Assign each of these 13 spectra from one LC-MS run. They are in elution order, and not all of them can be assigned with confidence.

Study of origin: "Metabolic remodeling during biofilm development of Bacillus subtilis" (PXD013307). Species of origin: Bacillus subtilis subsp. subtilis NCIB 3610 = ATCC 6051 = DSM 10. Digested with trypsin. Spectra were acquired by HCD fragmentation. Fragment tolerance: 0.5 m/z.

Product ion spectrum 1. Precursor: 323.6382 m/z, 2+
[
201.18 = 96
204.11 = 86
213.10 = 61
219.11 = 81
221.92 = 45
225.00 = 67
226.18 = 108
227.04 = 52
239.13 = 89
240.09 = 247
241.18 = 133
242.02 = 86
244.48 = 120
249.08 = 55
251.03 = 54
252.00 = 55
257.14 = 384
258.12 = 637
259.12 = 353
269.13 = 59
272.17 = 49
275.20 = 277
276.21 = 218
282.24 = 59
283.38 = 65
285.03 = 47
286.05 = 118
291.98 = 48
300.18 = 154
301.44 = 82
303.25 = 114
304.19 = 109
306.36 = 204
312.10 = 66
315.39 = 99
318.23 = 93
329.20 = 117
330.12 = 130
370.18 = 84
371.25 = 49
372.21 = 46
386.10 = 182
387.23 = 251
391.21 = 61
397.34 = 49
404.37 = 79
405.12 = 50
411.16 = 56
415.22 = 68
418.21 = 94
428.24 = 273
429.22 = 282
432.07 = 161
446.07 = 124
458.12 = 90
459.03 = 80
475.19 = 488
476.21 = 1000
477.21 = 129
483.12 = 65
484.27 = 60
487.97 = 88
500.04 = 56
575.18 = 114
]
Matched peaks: no assignments
Peptide: unknown

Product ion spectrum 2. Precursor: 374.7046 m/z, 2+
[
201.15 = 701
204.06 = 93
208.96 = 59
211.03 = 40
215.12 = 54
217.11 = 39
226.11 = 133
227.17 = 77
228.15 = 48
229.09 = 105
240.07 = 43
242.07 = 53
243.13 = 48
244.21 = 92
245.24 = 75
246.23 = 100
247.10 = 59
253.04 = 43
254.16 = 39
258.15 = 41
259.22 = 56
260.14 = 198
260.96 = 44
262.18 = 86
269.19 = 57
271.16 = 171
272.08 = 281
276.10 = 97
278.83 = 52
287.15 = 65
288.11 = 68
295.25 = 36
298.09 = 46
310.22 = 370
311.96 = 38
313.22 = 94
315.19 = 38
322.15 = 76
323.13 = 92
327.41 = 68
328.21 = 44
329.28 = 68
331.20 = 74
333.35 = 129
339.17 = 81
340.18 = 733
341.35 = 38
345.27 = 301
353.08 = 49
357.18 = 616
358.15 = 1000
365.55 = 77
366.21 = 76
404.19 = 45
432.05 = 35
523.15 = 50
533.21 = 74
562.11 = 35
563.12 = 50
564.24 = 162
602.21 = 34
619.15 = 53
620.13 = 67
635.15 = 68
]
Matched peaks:
  260.14 b(2) or y(2)
Peptide: KMGDGIK, 0.60

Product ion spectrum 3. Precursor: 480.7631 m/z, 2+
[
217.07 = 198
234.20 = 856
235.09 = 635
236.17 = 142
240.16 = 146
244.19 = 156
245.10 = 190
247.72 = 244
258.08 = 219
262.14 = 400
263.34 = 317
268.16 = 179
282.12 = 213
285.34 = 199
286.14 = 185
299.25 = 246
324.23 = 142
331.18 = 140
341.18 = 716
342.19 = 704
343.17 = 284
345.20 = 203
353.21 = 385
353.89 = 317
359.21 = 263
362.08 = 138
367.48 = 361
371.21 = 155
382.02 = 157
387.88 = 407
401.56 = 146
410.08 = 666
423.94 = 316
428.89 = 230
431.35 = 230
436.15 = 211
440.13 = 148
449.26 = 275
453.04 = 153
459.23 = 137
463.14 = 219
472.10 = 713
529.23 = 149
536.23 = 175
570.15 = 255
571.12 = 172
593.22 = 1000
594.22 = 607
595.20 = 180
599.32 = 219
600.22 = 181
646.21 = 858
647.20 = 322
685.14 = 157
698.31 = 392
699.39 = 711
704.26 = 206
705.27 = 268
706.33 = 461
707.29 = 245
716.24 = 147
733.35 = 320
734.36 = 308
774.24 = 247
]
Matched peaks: no assignments
Peptide: no confident match

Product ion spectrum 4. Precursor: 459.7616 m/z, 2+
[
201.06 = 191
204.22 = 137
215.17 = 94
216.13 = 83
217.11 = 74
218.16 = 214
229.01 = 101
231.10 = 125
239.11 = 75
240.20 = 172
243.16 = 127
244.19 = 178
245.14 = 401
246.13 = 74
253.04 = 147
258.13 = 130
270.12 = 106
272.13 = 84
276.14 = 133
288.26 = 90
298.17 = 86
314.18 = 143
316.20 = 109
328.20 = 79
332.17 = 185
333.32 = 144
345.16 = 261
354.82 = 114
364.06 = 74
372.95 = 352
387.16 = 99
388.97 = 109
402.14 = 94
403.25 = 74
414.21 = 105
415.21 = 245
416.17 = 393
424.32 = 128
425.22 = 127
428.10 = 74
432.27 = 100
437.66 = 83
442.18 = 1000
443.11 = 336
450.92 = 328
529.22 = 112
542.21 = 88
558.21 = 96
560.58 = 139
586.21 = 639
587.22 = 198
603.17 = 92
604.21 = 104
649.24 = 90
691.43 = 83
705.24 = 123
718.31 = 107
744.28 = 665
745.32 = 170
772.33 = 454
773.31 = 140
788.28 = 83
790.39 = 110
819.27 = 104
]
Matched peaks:
  253.04 b(2)-NH3
  270.12 b(2)
  428.10 b(4)
  450.92 precursor-H2O(2+)
  529.22 b(5)
  586.21 b(6)
  587.22 b(6) iso1
  649.24 y(6)
  772.33 b(7)
  773.31 b(7) iso1
Peptide: LRGTTGWK, 0.75

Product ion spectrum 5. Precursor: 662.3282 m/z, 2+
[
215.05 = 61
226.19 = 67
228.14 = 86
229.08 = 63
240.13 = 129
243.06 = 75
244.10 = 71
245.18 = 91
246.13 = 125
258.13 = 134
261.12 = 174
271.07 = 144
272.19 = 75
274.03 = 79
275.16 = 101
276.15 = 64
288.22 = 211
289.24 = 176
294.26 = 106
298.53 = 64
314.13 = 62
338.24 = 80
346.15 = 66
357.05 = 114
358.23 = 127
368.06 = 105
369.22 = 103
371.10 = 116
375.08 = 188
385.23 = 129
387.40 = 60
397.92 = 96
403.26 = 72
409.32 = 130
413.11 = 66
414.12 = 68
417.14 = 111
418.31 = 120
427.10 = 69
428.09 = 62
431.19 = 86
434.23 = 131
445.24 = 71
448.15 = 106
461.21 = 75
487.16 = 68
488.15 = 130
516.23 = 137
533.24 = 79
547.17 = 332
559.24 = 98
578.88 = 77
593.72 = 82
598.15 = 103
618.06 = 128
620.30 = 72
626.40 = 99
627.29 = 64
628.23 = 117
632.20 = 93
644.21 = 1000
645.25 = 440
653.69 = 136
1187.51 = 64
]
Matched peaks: no assignments
Peptide: no reliable match

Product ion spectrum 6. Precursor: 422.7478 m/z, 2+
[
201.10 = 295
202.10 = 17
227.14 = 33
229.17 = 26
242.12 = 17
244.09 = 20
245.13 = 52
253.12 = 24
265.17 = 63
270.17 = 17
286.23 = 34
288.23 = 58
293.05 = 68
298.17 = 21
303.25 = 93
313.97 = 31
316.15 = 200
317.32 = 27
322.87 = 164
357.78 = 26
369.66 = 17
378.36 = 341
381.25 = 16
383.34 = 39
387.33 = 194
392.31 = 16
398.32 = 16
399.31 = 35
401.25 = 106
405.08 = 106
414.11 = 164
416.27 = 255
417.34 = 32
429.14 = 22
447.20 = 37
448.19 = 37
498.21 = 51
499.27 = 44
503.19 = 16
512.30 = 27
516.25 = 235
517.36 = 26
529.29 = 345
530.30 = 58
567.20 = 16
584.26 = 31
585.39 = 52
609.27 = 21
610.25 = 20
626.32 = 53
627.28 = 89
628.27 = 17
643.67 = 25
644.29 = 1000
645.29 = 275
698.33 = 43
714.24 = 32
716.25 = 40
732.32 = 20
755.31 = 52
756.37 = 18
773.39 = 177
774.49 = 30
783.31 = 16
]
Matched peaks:
  201.10 b(2)
  286.23 y(2)-NH3
  288.23 a(3)
  298.17 b(3)-H2O
  303.25 y(2)
  316.15 b(3)
  322.87 y(5)(2+)
  378.36 y(6)-H2O(2+)
  387.33 y(6)(2+)
  399.31 y(3)-NH3
  401.25 a(4)
  416.27 y(3)
  417.34 y(3) iso1
  429.14 b(4)
  512.30 y(4)-NH3
  529.29 y(4)
  530.30 y(4) iso1
  626.32 y(5)-H2O
  627.28 y(5)-NH3
  628.27 y(5)-NH3 iso1
  644.29 y(5)
  645.29 y(5) iso1
  698.33 b(6)
  773.39 y(6)
  774.49 y(6) iso1
Peptide: AEDLLRK, 0.85; else AEDLIKR, 0.10
The evidence is split between these peptides.
Chemical formula: C36H65N11O12
Precursor mass error: -0.4 ppm

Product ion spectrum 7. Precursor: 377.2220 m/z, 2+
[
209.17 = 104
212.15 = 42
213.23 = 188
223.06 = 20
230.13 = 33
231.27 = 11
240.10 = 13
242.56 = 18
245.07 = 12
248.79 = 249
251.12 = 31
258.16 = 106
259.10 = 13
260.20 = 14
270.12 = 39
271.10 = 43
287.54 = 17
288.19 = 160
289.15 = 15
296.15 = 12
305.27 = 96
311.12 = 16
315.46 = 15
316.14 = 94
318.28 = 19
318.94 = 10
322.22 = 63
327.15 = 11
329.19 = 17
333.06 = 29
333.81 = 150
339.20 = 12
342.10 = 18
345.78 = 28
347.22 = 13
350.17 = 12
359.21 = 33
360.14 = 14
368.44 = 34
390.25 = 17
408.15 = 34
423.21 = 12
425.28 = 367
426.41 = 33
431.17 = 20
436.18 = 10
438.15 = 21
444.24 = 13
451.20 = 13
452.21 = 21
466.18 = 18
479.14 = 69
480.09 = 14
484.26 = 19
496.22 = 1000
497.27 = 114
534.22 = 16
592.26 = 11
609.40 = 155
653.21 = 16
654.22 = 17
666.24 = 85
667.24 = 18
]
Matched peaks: no assignments
Peptide: no reliable match

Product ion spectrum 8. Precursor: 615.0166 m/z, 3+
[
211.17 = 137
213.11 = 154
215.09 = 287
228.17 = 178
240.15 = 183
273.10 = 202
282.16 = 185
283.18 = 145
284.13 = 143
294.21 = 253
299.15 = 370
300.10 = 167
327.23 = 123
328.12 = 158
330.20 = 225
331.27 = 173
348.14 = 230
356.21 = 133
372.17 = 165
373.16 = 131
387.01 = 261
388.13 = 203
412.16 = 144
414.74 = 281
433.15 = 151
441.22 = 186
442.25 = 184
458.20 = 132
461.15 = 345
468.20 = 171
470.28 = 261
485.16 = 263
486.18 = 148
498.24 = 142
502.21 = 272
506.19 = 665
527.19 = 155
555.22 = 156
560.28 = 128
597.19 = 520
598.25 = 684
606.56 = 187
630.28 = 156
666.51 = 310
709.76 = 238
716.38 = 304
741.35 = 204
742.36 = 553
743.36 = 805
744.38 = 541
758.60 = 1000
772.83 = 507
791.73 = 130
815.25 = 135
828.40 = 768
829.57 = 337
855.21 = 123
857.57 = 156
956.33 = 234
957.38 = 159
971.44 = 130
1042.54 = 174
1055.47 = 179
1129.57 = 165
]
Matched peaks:
  282.16 b(3)-NH3
  299.15 b(3)
  356.21 b(4)
  461.15 y(3)
  598.25 b(7)-NH3
  716.38 y(13)(2+)
  772.83 y(15)(2+)
  971.44 y(8)
Peptide: KGIGGSDASVILGLNKWK, 0.30

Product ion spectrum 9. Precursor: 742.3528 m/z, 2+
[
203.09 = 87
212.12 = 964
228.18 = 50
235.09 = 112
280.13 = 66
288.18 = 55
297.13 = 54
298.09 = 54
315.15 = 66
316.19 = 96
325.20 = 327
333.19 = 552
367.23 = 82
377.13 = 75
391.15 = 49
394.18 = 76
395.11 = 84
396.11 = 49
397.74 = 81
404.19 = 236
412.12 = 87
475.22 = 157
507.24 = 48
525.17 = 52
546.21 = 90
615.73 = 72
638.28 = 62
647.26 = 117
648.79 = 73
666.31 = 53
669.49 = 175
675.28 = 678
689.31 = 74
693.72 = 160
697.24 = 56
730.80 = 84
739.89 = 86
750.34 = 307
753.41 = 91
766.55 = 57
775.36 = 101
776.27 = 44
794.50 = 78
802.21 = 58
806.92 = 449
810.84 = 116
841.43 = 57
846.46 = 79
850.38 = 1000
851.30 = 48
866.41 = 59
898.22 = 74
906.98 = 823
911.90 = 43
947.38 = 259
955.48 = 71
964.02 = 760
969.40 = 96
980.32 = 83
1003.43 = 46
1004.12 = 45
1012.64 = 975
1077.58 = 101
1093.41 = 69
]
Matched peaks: no assignments
Peptide: no reliable match

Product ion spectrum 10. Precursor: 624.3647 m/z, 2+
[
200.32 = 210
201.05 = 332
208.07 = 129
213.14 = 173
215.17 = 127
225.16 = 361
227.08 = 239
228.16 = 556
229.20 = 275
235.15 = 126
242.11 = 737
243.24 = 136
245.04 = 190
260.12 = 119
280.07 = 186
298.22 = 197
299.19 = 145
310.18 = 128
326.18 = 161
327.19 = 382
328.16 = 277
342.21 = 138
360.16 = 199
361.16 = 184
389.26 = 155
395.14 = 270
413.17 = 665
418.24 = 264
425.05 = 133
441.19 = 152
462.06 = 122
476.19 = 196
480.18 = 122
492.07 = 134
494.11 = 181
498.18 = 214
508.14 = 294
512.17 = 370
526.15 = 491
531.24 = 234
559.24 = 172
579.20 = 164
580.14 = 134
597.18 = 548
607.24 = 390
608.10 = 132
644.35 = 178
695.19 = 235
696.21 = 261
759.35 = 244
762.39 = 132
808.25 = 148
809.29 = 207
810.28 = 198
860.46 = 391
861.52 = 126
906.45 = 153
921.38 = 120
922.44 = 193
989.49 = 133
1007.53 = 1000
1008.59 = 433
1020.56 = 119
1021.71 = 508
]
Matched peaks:
  228.16 b(2)
  310.18 b(3)-NH3
  327.19 b(3)
  342.21 y(4)-H2O
  360.16 y(4)
  695.19 y(7)
  808.25 y(8)
  921.38 y(9)
  1020.56 y(10)
Peptide: NIVLIGFMGVGK, 0.45

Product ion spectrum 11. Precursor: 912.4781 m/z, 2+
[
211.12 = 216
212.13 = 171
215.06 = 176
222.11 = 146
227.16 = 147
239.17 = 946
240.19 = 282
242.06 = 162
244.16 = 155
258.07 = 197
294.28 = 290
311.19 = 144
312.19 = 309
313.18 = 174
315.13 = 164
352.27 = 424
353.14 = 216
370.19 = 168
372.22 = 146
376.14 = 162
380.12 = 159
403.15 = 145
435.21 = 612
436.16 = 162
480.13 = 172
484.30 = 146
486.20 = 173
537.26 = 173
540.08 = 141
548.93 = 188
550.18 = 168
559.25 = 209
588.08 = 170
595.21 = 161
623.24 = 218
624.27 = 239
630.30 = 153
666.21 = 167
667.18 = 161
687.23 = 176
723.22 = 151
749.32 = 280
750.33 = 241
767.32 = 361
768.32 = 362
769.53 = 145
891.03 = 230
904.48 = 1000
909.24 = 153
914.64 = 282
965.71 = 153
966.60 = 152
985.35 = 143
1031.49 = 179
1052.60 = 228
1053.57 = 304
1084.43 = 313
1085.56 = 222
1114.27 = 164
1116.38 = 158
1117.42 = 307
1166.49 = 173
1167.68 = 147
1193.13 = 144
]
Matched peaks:
  242.06 b(2)
  294.28 y(2)
  352.27 b(3)-H2O
  370.19 b(3)
  630.30 b(5)
Peptide: LQQLFDLSELIDDFK, 0.45

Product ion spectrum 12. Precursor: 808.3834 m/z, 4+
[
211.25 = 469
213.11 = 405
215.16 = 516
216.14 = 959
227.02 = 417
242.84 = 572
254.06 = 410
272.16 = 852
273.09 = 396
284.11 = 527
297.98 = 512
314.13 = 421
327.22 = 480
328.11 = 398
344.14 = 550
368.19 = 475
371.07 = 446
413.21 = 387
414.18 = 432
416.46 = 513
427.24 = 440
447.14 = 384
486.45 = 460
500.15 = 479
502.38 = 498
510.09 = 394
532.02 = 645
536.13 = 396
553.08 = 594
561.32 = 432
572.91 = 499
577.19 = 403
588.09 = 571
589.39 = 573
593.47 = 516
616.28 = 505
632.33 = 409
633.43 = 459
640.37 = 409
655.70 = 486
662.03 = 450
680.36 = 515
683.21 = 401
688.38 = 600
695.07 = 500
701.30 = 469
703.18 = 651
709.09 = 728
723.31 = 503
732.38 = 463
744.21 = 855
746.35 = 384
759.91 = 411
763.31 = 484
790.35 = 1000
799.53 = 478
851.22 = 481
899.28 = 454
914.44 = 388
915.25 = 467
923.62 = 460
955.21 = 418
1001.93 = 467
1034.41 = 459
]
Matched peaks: no assignments
Peptide: no reliable match

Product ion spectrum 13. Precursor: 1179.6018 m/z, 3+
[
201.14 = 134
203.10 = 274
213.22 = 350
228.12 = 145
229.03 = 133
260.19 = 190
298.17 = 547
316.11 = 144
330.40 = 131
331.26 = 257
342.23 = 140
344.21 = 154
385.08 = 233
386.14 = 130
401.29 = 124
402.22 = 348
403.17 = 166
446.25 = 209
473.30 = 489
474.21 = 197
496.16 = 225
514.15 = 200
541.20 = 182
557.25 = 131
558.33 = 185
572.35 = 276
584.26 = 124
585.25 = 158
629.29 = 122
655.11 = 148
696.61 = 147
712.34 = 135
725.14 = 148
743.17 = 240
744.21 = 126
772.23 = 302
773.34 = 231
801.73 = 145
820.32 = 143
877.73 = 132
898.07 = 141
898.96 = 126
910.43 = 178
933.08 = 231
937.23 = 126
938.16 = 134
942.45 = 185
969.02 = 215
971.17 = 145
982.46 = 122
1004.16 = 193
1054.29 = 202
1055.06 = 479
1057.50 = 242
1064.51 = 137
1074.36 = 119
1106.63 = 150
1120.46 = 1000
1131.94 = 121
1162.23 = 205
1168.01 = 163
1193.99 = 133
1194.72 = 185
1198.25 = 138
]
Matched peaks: no assignments
Peptide: no reliable match